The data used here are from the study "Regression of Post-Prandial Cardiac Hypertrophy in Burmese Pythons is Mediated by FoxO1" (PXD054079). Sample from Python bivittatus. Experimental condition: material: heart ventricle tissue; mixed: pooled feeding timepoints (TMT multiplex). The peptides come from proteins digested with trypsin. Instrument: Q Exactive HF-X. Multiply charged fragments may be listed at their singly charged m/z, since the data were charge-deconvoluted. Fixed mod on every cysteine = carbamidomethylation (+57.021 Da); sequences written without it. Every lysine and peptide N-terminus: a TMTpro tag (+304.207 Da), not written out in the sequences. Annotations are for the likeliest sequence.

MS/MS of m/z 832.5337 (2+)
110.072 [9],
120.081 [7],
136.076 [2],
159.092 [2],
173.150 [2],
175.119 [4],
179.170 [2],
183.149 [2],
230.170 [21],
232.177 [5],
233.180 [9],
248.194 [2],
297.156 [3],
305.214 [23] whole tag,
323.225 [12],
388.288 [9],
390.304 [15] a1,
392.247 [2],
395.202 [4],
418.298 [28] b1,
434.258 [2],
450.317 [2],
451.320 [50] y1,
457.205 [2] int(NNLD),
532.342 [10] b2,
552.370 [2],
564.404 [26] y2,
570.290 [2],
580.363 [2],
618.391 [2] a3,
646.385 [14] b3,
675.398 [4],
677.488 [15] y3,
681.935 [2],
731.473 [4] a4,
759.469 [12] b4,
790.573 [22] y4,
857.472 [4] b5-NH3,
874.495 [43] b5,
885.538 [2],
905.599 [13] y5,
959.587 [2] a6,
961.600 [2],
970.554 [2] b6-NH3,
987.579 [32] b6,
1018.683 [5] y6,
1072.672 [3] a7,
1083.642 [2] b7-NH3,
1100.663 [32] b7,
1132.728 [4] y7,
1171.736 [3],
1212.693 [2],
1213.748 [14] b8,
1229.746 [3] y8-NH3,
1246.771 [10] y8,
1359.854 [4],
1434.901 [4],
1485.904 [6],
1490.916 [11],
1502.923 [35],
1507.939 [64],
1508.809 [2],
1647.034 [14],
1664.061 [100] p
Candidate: INNLDLLLK
Reliability: 99%
Formula: C64[13C]14H136N14[15N]4O20
Theoretical neutral mass: 1663.0529 Da
Precursor error: -0.1 ppm
Intensity explained: 65%
Cleavages seen: 8 of 8
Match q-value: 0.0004
Species: Python bivittatus
Neutral mass: 1663.053 Da